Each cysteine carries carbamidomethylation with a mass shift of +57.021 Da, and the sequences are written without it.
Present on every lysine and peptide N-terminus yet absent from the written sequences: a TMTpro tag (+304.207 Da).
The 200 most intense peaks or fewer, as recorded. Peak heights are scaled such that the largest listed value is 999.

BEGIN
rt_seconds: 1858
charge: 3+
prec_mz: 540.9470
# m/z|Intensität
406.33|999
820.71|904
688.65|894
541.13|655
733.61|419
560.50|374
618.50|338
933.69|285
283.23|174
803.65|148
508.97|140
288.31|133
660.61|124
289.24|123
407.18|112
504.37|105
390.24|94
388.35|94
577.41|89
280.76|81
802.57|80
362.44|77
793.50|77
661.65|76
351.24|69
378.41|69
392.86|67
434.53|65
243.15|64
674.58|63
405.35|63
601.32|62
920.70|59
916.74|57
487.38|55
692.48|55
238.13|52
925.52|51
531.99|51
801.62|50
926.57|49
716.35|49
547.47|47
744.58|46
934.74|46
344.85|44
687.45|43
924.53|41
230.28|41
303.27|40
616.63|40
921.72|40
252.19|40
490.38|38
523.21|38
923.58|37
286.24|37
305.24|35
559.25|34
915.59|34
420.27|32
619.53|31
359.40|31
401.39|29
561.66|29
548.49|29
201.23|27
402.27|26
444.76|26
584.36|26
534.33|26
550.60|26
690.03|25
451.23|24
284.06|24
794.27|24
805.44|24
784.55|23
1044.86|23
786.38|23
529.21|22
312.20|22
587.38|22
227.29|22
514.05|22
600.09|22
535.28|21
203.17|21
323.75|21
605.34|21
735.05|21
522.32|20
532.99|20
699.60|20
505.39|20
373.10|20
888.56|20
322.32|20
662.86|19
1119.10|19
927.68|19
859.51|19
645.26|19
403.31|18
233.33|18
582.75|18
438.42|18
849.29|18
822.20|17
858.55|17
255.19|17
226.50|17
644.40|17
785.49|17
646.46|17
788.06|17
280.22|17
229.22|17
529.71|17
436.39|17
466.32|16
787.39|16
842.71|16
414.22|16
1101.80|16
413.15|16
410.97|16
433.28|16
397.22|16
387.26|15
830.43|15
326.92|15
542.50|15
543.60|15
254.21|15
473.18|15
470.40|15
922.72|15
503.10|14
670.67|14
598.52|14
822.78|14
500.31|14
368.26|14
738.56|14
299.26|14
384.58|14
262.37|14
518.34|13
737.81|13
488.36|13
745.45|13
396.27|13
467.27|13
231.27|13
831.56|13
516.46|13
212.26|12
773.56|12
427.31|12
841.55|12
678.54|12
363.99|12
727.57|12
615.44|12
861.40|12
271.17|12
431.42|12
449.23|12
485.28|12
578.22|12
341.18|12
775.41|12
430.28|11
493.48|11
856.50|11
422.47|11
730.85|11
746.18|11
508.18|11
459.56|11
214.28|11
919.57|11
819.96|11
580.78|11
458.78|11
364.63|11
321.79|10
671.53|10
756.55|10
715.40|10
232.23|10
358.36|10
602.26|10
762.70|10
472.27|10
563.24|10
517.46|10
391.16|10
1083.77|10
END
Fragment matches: b(3)^2 280.76, y(2) 303.27, a(1) 378.41, y(3) 390.24, y(3) M+1 391.16, b(1) 406.33, b(1) M+1 407.18, y(4) 504.37, y(4) M+1 505.39, b(3) 560.50, b(3) M+1 561.66, y(5) 618.50, y(5) M+1 619.53, b(4) 688.65, y(6) 733.61, b(5) 801.62, y(7)-18 802.57, y(7) 820.71, y(8) 933.69, y(8) M+1 934.74
Ranked matches:
* TPGQLSDNNSRQ - 0.99
Molecular formula: C59[13C]7H110N20[15N]2O25 | Calculated monoisotopic mass: 1619.8188 Da | Matched intensity: 47% | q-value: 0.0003 | Source protein: Vacuolar protein sorting-associated protein 26B (Vps26b, Q8C0E2) | Species: Mus musculus | Neutral mass: 1619.819 Da | Residues the ladder does not order: P2-G3, R11-Q12

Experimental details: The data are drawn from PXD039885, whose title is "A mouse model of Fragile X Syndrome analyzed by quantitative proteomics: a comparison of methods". Organism: Mus musculus. Conditions of this sample: material: cerebellum; tmt mix: wild type and Fmr1 knockout. Digestion enzyme: trypsin. Instrument: Orbitrap Eclipse (fragmentation by HCD). Fragment m/z values are accurate only to about 0.5.